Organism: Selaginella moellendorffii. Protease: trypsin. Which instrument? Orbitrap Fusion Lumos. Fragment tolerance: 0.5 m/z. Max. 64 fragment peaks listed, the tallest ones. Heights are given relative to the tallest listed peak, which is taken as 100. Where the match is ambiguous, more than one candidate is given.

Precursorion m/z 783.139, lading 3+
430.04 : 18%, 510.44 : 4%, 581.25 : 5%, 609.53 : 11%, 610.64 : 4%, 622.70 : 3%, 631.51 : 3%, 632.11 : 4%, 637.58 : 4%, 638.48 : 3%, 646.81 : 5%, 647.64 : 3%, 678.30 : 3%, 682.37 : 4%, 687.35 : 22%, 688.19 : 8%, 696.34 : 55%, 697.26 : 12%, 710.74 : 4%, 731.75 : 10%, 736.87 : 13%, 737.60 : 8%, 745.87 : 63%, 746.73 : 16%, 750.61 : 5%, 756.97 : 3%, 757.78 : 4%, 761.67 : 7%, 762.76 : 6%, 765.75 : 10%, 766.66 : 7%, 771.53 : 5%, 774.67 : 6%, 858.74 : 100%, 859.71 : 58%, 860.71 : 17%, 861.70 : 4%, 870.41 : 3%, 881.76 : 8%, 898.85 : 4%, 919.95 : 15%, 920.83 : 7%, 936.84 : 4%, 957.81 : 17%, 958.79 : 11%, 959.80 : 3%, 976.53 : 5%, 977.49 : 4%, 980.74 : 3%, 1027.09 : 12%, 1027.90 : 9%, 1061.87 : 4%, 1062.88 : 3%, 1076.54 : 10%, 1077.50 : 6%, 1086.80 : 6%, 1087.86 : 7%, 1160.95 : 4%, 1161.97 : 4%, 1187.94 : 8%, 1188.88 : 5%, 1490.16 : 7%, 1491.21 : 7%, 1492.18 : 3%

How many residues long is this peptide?
It has 22 residues.

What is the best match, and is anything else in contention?
VPVTIVKPVQVTEVPPAVSFLK (firm)

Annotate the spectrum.
* 430.04 = y8++
* 510.44 = b5
* 581.25 = b11++
* 609.53 = b6
* 610.64 = b6 iso1
* 631.51 = b12++
* 687.35 = b13-H2O++
* 696.34 = b13++
* 736.87 = b14-H2O++
* 737.60 = b7
* 745.87 = b14++
* 757.78 = y14++
* 761.67 = y7
* 858.74 = y8
* 859.71 = y8 iso1
* 870.41 = y16++
* 919.95 = y17++
* 957.81 = y9
* 958.79 = y9 iso1
* 976.53 = y18++
* 1027.09 = y19++
* 1061.87 = b10
* 1062.88 = b10 iso1
* 1076.54 = y20++
* 1086.80 = y10
* 1160.95 = b11
* 1187.94 = y11
* 1188.88 = y11 iso1
* 1490.16 = b14
* 1491.21 = b14 iso1

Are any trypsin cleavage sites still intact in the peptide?
None were missed.

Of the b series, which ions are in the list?
b5, b6, b7, b10, b11, b12, b13 and b14.

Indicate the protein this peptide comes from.
Tripeptidyl-peptidase 2 (SELMODRAFT_74857, D8QMQ5), residues 728 to 749 (shared; other genes: 1).